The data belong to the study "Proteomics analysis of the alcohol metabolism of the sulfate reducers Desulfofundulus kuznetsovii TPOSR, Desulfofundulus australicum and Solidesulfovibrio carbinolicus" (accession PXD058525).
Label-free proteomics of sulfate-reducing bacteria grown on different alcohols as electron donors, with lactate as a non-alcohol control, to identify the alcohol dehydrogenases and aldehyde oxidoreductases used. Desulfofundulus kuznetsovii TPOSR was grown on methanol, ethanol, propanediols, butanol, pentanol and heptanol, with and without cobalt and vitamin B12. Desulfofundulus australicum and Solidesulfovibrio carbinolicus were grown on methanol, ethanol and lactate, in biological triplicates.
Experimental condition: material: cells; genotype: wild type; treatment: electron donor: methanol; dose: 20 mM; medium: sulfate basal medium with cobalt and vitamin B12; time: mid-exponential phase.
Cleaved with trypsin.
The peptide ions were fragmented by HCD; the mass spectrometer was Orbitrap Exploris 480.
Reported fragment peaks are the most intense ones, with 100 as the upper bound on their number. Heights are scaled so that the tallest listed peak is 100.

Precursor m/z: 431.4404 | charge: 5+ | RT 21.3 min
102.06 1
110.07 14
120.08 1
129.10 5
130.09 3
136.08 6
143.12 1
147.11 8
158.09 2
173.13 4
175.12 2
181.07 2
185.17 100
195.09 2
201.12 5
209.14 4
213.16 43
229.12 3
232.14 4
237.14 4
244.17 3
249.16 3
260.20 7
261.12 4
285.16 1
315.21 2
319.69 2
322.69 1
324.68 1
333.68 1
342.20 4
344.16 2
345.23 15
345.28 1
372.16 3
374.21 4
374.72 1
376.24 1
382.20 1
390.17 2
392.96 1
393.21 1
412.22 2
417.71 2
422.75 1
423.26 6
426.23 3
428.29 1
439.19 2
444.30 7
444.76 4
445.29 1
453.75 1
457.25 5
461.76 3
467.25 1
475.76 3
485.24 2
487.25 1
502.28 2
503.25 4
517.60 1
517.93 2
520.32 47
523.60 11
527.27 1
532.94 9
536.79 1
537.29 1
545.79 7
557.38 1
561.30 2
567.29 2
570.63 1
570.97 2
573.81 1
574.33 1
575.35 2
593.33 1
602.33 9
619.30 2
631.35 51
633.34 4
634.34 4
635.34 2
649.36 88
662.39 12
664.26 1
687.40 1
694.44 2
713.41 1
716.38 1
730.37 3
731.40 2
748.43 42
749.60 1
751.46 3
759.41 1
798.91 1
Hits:
1. HVSDKVNAVISDHGHIVLGR [99%]
Calculated mass: 2152.1501 Da; Precursor error: +7.2 ppm; Intensity explained: 18%; Cleavages seen: 17 of 19; Source protein: CopG family transcriptional regulator (C3Y92_05410, A0A4P6HLC3); Neutral mass: 2152.166 Da; Order not shown by the fragments: H1-V2, S3-D4
Explained peaks: 345.23 y3 | 110.07 imm(H) | 602.33 y11++ | 532.94 b15+++ | 545.79 y10++ | 444.30 y4 | 237.14 b2 | 209.14 a2 | 232.14 y2 | 444.76 y8++ | 475.76 b9++ | 730.37 b14++ | 751.46 y7 | 426.23 b8++ | 175.12 y1 | 158.09 y1-NH3 | 502.28 y9++ | 567.29 b5 | 417.71 b8-NH3++ | 570.97 b16+++ isotope | 439.19 b4 | 694.44 y6 | 333.68 b6++ | 593.33 y11-H2O++ | 467.25 b9-NH3++ | 537.29 y10-NH3++ | 324.68 b6-H2O++ | 570.63 b16+++ | 487.25 b14+++ | 557.38 y5 | 382.20 b7-NH3++ | 798.91 b15++ | 687.40 y13++ | 536.79 y10-H2O++ | 376.24 y7++